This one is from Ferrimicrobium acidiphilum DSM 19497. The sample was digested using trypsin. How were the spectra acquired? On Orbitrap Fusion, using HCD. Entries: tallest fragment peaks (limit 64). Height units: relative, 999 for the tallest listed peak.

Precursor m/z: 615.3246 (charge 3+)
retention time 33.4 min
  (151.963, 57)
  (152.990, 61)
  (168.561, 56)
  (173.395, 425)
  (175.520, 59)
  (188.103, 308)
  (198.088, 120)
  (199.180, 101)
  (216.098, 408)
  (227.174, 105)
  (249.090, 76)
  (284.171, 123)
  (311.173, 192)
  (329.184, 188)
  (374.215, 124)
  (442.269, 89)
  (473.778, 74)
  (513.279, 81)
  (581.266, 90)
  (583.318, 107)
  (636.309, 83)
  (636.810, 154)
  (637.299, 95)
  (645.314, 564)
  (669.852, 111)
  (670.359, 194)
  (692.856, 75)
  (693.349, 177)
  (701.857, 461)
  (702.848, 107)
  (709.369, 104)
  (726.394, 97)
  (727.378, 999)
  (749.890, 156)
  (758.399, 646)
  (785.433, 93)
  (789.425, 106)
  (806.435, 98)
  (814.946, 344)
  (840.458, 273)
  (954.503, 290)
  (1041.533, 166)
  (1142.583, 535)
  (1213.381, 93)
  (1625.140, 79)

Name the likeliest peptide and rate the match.
NTILIM[Oxidation]TSNLGSADLHK (firm)

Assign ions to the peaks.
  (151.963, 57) none
  (152.990, 61) none
  (168.561, 56) none
  (173.395, 425) none
  (175.520, 59) none
  (188.103, 308) a2
  (198.088, 120) b2-H2O
  (199.180, 101) none
  (216.098, 408) b2
  (227.174, 105) none
  (249.090, 76) int(M[Oxidation]T)
  (284.171, 123) y2
  (311.173, 192) b3-H2O
  (329.184, 188) b3
  (374.215, 124) int(LIM[Oxidation])
  (442.269, 89) b4
  (473.778, 74) none
  (513.279, 81) none
  (581.266, 90) none
  (583.318, 107) y5
  (636.309, 83) y12-H2O^2+
  (636.810, 154) none
  (637.299, 95) none
  (645.314, 564) y12^2+
  (669.852, 111) y13-CH4SO^2+
  (670.359, 194) y6
  (692.856, 75) y13-H2O^2+
  (693.349, 177) y13-NH3^2+
  (701.857, 461) y13^2+
  (702.848, 107) none
  (709.369, 104) y7-H2O
  (726.394, 97) none
  (727.378, 999) y7
  (749.890, 156) y14-NH3^2+
  (758.399, 646) y14^2+
  (785.433, 93) b7-H2O
  (789.425, 106) none
  (806.435, 98) y15-NH3^2+
  (814.946, 344) y15^2+
  (840.458, 273) y8
  (954.503, 290) y9
  (1041.533, 166) y10
  (1142.583, 535) y11
  (1213.381, 93) none
  (1625.140, 79) none

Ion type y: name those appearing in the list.
y2, y5, y6, y7, y8, y9, y10, y11, y12, y13, y14 and y15.

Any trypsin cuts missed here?
None.

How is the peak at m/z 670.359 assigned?
You are looking at y6 at m/z 670.359, which corresponds to the last 6 residues (SADLHK), charge 1+.

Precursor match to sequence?
Against the calculated m/z of 615.3243, the error is +0.6 ppm.